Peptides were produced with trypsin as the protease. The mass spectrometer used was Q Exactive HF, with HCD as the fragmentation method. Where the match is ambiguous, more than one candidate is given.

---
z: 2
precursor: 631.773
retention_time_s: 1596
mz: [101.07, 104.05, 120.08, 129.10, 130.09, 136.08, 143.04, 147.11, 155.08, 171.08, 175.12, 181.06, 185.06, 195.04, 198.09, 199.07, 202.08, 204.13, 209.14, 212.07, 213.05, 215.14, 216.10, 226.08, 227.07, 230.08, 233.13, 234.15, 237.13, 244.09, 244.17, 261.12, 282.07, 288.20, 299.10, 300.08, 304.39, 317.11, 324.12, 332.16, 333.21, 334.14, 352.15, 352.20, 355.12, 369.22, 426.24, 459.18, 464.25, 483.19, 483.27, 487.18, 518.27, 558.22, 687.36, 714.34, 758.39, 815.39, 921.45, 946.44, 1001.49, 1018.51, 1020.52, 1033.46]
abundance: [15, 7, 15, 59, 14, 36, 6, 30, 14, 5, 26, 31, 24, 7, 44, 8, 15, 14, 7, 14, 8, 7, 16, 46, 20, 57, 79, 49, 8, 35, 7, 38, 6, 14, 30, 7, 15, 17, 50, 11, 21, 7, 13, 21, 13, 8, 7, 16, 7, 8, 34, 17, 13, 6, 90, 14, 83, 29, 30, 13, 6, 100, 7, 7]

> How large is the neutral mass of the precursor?
1261.531 Da. Working: subtract the proton mass 1.00728 from the m/z, then multiply by 2.

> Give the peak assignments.
mz,ion
147.11,y(1) +K
234.15,y(2) +S
333.21,y(3) +V
464.25,y(4) +M
714.34,y(6) +SY
815.39,y(7) +T
946.44,y(8) +M
1033.46,y(9) +S
230.08,b(2) +DN
317.11,b(3) +S
129.10,y(1)-H2O
130.09,y(1)-NH3
212.07,b(2)-H2O
213.05,b(2)-NH3
299.10,b(3)-H2O
300.08,b(3)-NH3
202.08,a(2)
334.14,internal TSY-H2O
352.15,internal TSY
483.19,internal MTSY
104.05,Imm-M
136.08,Imm-Y

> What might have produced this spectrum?
DNSMTSYMVSK [near certain]